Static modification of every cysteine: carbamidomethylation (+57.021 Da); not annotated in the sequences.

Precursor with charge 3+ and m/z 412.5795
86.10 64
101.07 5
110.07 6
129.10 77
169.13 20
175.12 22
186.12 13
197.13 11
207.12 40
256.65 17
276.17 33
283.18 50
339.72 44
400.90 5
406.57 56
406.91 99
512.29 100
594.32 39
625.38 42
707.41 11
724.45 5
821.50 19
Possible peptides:
- QTGKPVIVHTR (high, 99%)
Formula: C54H94N18O15
Backbone bonds with an ion: 6 of 10
Protein match: tRNA D-aminoacylase (ycfH, Q88LG6)
Protein's organism: Pseudomonas putida
Neutral mass: 1234.717 Da
Explained peaks: [(512.29, "y4+"), (406.91, "p-NH3+++"), (86.10, "imm(L/I)"), (406.57, "p-H2O+++"), (283.18, "int. GKP"), (625.38, "y5+"), (207.12, "y3++"), (594.32, "b6-NH3+"), (276.17, "y2+"), (175.12, "y1+"), (169.13, "int. PV-CO"), (821.50, "y7+"), (256.65, "y4++"), (186.12, "int. GK"), (707.41, "b7-NH3+"), (197.13, "int. PV"), (110.07, "imm(H)"), (101.07, "a1+")]

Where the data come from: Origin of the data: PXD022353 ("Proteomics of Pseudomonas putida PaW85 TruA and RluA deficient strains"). Material from Pseudomonas putida KT2440 was analysed. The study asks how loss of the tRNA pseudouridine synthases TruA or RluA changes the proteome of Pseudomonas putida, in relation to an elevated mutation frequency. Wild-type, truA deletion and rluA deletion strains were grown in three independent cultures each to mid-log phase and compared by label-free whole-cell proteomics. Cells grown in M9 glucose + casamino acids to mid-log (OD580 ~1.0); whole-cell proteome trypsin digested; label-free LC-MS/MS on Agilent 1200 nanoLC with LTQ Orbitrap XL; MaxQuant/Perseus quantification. Experimental condition: strain: PaW85 (KT2440 isogenic); material: whole cells; genotype: rluA deletion; medium: M9 glucose + casamino acids; time: mid-log phase. Peptides were generated by digestion with trypsin. Acquisition instrument: LTQ Orbitrap XL.